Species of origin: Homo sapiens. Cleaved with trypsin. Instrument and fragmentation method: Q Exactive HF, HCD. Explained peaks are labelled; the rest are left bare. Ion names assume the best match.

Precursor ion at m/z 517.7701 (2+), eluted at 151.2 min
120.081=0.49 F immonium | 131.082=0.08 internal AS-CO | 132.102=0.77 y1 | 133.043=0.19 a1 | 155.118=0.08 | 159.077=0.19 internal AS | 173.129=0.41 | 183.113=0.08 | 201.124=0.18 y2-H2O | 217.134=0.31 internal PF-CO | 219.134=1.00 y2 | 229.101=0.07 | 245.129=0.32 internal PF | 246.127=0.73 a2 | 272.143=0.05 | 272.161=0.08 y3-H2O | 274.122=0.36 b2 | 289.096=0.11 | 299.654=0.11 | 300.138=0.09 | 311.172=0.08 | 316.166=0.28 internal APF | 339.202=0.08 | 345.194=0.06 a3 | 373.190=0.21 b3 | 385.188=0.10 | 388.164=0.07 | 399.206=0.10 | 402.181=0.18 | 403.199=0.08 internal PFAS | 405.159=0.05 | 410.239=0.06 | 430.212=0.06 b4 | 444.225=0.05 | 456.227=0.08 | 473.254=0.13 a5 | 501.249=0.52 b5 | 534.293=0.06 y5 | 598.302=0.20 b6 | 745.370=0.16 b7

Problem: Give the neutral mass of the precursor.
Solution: It is 1033.526 Da, since (m/z − 1.00728) × 2 gives that value.

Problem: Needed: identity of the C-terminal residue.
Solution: It is leucine or isoleucine (L/I).

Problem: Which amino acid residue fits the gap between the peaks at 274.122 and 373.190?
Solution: Peak-to-peak difference 99.068; matches valine (V), residue mass 99.068.

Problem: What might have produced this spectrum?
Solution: {"C(cam)LVGAPFASL": 0.99}

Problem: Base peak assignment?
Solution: The ion at m/z 219.134 is y2, corresponding to the last 2 residues (SL), charge 1+.

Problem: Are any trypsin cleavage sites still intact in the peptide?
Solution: Missed sites: 0.